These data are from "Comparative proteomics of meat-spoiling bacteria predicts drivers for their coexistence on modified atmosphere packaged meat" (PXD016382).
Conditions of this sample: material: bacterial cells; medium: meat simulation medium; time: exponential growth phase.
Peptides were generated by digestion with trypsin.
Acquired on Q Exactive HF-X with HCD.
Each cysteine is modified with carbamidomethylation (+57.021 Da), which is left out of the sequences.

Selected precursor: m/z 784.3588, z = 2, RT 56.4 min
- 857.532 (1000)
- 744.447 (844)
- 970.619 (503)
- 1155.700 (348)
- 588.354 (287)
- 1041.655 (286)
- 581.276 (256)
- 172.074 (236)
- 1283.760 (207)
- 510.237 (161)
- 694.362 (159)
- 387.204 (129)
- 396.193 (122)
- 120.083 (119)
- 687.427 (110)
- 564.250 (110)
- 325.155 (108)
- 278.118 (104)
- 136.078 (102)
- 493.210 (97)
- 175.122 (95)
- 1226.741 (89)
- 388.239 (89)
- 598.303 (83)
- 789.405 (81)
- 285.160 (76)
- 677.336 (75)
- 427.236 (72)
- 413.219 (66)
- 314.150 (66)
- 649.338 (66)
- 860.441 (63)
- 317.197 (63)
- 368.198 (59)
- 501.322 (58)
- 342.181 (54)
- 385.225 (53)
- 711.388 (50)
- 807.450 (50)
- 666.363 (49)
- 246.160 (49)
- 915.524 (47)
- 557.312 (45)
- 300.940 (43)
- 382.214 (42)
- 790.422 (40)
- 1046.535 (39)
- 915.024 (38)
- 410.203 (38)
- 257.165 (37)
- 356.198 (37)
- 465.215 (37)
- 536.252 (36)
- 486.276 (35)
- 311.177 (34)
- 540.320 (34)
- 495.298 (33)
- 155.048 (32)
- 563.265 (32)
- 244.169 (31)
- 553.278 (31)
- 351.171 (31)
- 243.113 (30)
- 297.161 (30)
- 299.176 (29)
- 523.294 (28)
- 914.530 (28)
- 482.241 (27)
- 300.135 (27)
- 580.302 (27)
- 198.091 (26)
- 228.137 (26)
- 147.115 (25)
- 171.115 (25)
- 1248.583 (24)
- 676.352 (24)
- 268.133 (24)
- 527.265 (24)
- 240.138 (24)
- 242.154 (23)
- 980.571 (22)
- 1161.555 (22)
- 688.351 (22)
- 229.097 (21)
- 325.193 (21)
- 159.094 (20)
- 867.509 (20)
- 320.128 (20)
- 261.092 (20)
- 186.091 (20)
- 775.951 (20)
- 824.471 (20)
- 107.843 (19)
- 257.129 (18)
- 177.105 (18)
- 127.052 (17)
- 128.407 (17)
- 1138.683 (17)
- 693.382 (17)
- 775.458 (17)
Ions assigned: 120.083: Imm-F, 155.048: b2-H2O+, 159.094: Imm-W, 175.122: y1+, 320.128: b3+, 387.204: y3+, 486.276: y4+, 557.312: y5+, 581.276: y10++, 688.351: y6+, 789.405: y7+, 860.441: y8+, 1046.535: y9+, 1161.555: y10+, 1248.583: y11+
Candidates:
1. DGFSDWATMAVPDR, good
PTMs: none
Calculated mass: 1566.6773 Da
Cleavages seen: 10 of 13
Observed mass: 1566.703 Da
Likely interfering peptide: GNLGANAILGVSIAAAR (2+), giving 172.074: b2+, 246.160: y2+, 285.160: b3+, 317.197: y3+, 342.181: b4+, 388.239: y4+, 413.219: b5+, 501.322: y5+, 527.265: b6+, 588.354: y6+, 598.303: b7+, 687.427: y7+, 711.388: b8+, 744.447: y8+, 824.471: b9+, 857.532: y9+, 970.619: y10+, 980.571: b11+, 1041.655: y11+, 1155.700: y12+, 1226.741: y13+, 1283.760: y14+